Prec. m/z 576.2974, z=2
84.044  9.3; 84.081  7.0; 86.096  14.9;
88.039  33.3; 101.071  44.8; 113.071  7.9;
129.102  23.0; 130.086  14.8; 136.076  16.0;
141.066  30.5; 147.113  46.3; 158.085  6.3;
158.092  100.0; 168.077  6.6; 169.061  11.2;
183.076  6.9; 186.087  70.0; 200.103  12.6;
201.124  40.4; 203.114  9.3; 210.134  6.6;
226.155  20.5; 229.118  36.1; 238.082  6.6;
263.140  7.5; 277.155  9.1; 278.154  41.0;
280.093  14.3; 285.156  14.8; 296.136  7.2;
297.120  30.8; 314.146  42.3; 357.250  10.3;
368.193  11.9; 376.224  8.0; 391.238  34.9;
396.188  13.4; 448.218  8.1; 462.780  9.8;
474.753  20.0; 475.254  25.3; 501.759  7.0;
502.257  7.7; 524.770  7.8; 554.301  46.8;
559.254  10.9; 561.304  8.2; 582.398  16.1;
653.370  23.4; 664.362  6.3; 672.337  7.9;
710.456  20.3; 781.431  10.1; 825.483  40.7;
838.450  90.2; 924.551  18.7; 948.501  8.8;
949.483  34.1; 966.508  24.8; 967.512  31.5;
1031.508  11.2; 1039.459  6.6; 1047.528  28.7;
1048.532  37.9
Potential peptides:
1. NAQGQVYLMK [secure, 99%]
PTMs: none
Theoretical neutral mass: 1150.5805 Da
Mass error: -0.2 ppm
Neutral mass: 1150.580 Da
Order not fixed by the main ion series: N1-A2
Peak labels:
- a2, 158.092
- y7, 838.450
- b2, 186.087
- y4, 554.301
- y1, 147.113
- imm. Q, 101.071
- b3, 314.146
- y2, 278.154
- y3, 391.238
- y8-NH3, 949.483
- b3-NH3, 297.120
- y8, 966.508
- y5, 653.370
- y1-H2O, 129.102
- imm. Y, 136.076
- imm. L/I, 86.096
- internal GQV, 285.156
- y1-NH3, 130.086
- internal AQ, 200.103
- b2-NH3, 169.061
- y6, 781.431
- imm. Q-NH3, 84.044
- internal YL, 277.155
- internal GQVY, 448.218
- internal VYL, 376.224
- internal VY, 263.140
- b3-H2O, 296.136
- imm. K-NH3, 84.081
- b2-H2O, 168.077

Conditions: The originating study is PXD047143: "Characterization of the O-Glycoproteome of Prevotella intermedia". The sample was sourced from Prevotella intermedia ATCC 25611 = DSM 20706. Recorded for this sample: strain: ATCC 25611. Protein cleavage by trypsin. Instrument for these spectra: Orbitrap Fusion Lumos.